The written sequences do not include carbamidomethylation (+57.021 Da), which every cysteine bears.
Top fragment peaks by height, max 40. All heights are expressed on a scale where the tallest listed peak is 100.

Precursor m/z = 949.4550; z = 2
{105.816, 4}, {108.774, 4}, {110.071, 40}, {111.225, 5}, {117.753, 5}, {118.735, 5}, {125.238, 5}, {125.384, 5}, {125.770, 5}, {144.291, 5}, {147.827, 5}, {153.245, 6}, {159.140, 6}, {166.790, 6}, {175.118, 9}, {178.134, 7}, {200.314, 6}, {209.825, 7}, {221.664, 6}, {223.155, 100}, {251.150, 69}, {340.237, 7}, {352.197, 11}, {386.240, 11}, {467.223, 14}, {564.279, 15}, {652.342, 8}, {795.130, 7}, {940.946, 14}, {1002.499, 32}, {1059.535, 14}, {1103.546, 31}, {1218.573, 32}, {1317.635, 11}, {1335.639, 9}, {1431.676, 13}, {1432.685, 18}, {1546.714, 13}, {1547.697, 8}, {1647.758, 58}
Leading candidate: HITDNVDTPINNPYER [very high, 99%]
Mods: none | Calculated mass: 1896.8966 Da | Precursor mass error: -0.6 ppm | Matched intensity: 75% | Bond coverage: 10 of 15 | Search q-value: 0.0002 | Termini: one end was not made by the enzyme
Matched peaks: {"175.118": "y1+", "564.279": "y4+", "1002.499": "y8+", "1103.546": "y9+", "1218.573": "y10+", "1317.635": "y11+", "1546.714": "y13+", "1647.758": "y14+", "251.150": "b2+", "352.197": "b3+", "467.223": "b4+", "1431.676": "b13+", "223.155": "a2+", "940.946": "precursor-NH3++", "110.071": "immonium H", "1432.685": "b13+ iso1"}

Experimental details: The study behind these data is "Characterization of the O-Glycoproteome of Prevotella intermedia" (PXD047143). The material is from Prevotella intermedia ATCC 25611 = DSM 20706. The sample: strain: ATCC 25611. Digestion was done with trypsin. Data acquired on Orbitrap Fusion Lumos.